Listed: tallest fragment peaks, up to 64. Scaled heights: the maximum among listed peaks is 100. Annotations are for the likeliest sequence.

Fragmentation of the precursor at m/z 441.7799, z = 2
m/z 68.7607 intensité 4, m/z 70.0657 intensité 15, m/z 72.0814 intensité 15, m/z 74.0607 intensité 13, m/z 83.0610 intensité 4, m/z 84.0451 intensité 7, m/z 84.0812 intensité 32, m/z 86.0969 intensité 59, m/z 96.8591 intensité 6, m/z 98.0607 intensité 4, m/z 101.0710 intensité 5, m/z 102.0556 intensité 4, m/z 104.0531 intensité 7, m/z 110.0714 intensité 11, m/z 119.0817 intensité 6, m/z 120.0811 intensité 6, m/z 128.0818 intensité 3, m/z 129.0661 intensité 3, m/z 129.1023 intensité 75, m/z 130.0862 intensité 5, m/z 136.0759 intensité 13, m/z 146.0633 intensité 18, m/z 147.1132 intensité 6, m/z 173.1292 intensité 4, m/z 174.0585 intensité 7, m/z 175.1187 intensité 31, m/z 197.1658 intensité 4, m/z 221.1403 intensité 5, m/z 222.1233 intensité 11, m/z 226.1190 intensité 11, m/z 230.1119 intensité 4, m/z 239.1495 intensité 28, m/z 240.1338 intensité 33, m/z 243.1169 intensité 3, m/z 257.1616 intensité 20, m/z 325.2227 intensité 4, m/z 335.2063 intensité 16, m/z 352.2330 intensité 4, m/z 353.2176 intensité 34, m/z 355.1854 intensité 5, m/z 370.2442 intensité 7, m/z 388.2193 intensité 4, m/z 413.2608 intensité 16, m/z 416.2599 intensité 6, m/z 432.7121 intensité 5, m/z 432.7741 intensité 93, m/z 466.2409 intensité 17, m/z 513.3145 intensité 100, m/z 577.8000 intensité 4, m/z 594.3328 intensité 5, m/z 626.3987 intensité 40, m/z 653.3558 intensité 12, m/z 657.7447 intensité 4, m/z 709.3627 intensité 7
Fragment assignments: 175.1187 (y_1 +R); 416.2599 (y_3 +QI); 513.3145 (y_4 +P); 626.3987 (y_5 +L); 257.1616 (b_2 +QK); 370.2442 (b_3 +L); 239.1495 (b_2-H2O); 240.1338 (b_2-NH3); 352.2330 (b_3-H2O); 353.2176 (b_3-NH3); 101.0710 (a_1); 432.7741 (precursor-H2O++); 226.1190 (internal PQ); 70.0657 (immonium P); 84.0451 (immonium Q-NH3); 84.0812 (immonium K-NH3); 86.0969 (immonium L/I)
Best hit: QKLPQIR
Estimated confidence: low

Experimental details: Sample: Arabidopsis thaliana. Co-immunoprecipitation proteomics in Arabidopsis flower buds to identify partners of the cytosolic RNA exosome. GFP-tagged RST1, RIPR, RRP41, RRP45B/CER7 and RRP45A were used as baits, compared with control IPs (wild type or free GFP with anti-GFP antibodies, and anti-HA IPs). Flower buds lysed in Tris/NaCl/Triton buffer; anti-GFP (or anti-HA control) magnetic microbead IP on MACS columns; on-bead elution, trypsin digestion; nanoLC-MS/MS on EASY-nLC 1000 with Q Exactive Plus. Proteolysis was carried out with trypsin.